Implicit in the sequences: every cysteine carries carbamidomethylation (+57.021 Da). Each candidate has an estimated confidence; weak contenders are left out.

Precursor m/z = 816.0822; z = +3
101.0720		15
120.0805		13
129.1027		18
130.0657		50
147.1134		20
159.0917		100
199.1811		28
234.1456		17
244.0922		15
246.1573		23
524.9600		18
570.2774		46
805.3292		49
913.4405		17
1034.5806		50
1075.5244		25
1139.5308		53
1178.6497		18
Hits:
  KVTPIDSPPVWSPEGYM(+15.99)ALQSK [0.60]
Marked peaks: y1 = 147.1134; y2 = 234.1456; y8 = 913.4405; y10 = 1139.5308; y10(2+) = 570.2774; b10 = 1034.5806; y1-H2O = 129.1027; immonium Q = 101.0720; immonium W = 159.0917

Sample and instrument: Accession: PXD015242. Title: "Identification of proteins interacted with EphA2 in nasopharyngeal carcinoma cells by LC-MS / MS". Sampled organism(s): Homo sapiens. Conditions of this sample: strain: 5-8F nasopharyngeal carcinoma cell line; material: cell lysate; health: nasopharyngeal carcinoma; extract: anti-EphA2 co-immunoprecipitate, SDS-PAGE in-gel tryptic digest. Enzyme used for proteolysis: trypsin. Fragmentation by HCD; spectra measured on Q Exactive.